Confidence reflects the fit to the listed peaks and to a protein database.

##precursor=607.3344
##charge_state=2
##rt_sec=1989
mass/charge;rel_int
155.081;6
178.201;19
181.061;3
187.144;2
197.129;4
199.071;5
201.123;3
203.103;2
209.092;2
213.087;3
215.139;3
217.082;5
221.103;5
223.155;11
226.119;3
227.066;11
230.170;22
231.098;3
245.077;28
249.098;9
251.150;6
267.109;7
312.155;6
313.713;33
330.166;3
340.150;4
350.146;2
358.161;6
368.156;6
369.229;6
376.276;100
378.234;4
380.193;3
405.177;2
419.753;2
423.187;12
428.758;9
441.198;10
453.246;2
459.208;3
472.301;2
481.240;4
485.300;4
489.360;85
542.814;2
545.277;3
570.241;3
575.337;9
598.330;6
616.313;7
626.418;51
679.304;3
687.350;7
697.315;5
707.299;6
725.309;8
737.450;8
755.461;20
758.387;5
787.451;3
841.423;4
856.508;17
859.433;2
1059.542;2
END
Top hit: EDLTEHIK[TMT6plex] (high, 99%)
Cleavages seen: 7 of 7; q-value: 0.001; Neutral mass: 1212.654 Da; Residues the ladder does not order: none
Annotated peaks: 187.144: int LT-CO, 197.129: int LT-H2O, 203.103: int TE-CO, 213.087: int TE-H2O, 215.139: int LT, 217.082: a2, 223.155: int HI-CO, 227.066: b2-H2O, 230.170: whole tag, 231.098: int TE, 245.077: b2, 249.098: int EH-H2O, 251.150: int HI, 267.109: int EH, 330.166: a3, 340.150: b3-H2O, 350.146: int TEH-H2O, 358.161: b3, 368.156: int TEH, 369.229: y4-H2O²⁺, 376.276: y1, 378.234: y4²⁺, 380.193: int EHI, 419.753: y5-H2O²⁺, 428.758: y5²⁺, 441.198: b4-H2O, 459.208: b4, 481.240: int LTEH, 485.300: y6²⁺, 489.360: y2, 542.814: y7²⁺, 570.241: b5-H2O, 598.330: p-H2O²⁺, 626.418: y3, 697.315: a6, 707.299: b6-H2O, 725.309: b6, 737.450: y4-H2O, 755.461: y4, 856.508: y5

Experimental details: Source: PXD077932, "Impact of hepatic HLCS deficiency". Sample source (organism): Mus musculus. Experimental condition: run type: fraction series; material: liver; genotype: Hlcs floxed; time: 24 h fasted; tmt mix: eGFP-injected control and iCre-injected Hlcs liver knockout; fraction: 3. Protease used: trypsin. Fragment spectra were generated by HCD and measured on Orbitrap Fusion Lumos.